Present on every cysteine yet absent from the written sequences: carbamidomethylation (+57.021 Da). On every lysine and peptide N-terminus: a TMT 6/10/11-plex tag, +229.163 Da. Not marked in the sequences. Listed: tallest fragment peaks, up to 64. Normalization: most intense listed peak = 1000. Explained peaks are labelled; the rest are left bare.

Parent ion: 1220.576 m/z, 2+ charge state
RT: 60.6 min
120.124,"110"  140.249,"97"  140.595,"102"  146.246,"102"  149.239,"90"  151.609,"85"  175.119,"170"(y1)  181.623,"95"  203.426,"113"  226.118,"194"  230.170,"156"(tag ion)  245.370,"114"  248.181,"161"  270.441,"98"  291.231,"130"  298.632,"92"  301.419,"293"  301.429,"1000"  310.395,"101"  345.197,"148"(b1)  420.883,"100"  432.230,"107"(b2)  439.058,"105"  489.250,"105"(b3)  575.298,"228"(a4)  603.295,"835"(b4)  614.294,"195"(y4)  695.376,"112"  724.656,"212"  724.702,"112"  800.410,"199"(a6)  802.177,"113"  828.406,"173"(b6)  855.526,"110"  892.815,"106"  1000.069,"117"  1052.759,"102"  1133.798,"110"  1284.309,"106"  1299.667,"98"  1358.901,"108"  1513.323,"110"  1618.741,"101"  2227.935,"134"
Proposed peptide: DSGNPQPLVNAQCTDEFYR
Estimated probability: 90%
Other candidates: nothing close
Modified residues: only the fixed ones
Calculated mass: 2439.1328 Da
Backbone bonds with an ion: 7 of 18
Protein's organism: Mus musculus
Observed mass: 2439.137 Da
Residues whose order the peaks leave open: P5-Q6, P7-D15, E16-Y18

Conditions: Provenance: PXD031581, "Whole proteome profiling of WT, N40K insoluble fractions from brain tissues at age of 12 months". The sample derives from Mus musculus. Sample details: run type: fraction series; material: hippocampus; time: 12 months of age; extract: RIPA-insoluble fraction (8 M urea, 2% SDS); tmt mix: wild type and N40K transgenic; fraction: 25. Enzymatic digestion was performed using trypsin. The mass spectrometer used was Q Exactive HF, with HCD as the fragmentation method.